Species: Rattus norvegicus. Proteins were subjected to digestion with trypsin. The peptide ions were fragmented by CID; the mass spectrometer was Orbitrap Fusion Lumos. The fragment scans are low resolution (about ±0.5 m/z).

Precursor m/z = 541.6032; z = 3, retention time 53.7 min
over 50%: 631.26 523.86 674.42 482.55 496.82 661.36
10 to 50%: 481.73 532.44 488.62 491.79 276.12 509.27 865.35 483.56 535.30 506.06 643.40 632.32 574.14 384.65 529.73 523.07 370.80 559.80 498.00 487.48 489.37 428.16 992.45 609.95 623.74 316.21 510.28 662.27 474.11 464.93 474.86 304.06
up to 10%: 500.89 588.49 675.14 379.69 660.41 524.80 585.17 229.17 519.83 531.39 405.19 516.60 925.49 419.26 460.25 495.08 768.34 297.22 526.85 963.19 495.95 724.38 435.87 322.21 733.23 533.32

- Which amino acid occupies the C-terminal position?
  Residue: arginine (R).

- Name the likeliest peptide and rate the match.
  [+229.1629]-EQSSPPHPEETR
ID confidence: 0.99

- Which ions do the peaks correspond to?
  {"y(2)": 276.12, "y(5)^2+": 316.21, "y(10)^3+ or b(5)^2+": 379.69, "y(6)^2+": 384.65, "y(3)": 405.19, "b(6)-H2O^2+": 419.26, "b(6)^2+": 428.16, "y(8)^2+": 481.73, "b(7)^2+": 496.82, "y(10)-H2O^2+": 559.80, "b(3)": 574.14, "b(9)^2+": 609.95, "y(11)-H2O^2+": 623.74, "y(5)": 631.26, "y(5) iso1": 632.32, "b(4)": 661.36, "b(4) iso1": 662.27, "b(10)^2+": 674.42, "y(6)": 768.34, "y(7)": 865.35, "b(7)": 992.45}

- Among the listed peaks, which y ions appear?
  y2, y3, y5, y6, y7 and y8.

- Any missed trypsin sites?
  No missed cleavages.